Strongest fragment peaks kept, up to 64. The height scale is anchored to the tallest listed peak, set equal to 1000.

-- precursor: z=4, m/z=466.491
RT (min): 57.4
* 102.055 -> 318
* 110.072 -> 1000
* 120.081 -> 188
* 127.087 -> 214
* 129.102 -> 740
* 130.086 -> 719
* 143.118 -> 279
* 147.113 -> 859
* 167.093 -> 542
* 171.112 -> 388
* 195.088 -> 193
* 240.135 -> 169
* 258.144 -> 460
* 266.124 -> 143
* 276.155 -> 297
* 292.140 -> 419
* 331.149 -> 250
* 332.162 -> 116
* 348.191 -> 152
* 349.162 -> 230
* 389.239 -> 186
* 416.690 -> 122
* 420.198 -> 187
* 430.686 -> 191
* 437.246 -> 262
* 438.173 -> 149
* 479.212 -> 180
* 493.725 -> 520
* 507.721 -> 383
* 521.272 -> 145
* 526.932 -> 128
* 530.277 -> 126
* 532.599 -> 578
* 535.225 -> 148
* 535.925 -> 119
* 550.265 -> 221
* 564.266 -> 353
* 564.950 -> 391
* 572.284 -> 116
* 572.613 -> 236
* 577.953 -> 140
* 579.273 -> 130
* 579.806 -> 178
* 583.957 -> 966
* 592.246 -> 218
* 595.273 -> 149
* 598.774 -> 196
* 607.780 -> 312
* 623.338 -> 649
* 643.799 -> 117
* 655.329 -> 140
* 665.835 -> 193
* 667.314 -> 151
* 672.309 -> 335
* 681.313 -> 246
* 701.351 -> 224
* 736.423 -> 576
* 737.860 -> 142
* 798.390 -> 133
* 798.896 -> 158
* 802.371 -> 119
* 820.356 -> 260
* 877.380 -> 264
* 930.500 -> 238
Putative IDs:
1. LGPH(cam)AGDVEGHLSFLEK [65%]
2. (cam)-LGPHAGDVEGHLSFLEK [20%]
Positional isomers that this scan does not fully resolve.
Protein: Apolipoprotein A-IV (APOA4, P06727)
Species: Homo sapiens
Marked peaks, assuming the first: immonium E (102.055) | immonium H (110.072) | immonium F (120.081) | y1-H2O (129.102) | y1-NH3 (130.086) | a2 (143.118) | y1 (147.113) | GH-CO internal (167.093) | b2 (171.112) | GH internal (195.088) | y2-H2O (258.144) | H(cam)A internal (266.124) | y2 (276.155) | PH(cam) internal (292.140) | LSF internal (348.191) | GPH(cam) internal (349.162) | y3 (389.239) | GPH(cam)A internal (420.198) | y7^2+ (437.246) | H(cam)AGD internal (438.173) | y9-H2O^2+ (521.272) | y9^2+ (530.277) | y14^3+ (532.599) | PH(cam)AGD internal (535.225) | b11^2+ (564.266) | y15^3+ (564.950) | y10^2+ (579.806) | y16^3+ (583.957) | y5 (623.338) | y12^2+ (665.835) | y13^2+ (701.351) | y6 (736.423) | b14^2+ (737.860) | y14^2+ (798.390) | y14^2+ iso1 (798.896) | y8 (930.500)

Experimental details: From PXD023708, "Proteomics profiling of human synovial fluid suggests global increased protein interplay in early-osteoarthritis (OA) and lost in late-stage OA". Species of origin: Homo sapiens. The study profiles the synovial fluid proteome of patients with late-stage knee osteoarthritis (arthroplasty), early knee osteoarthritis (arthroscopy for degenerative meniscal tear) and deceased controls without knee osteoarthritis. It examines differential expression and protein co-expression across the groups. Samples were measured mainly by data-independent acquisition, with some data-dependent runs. Conditions of this sample: material: synovial fluid; clinical group: knee osteoarthritis. The peptides result from digestion with trypsin. Peptides were fragmented with HCD and the spectra were recorded on Q Exactive HF-X.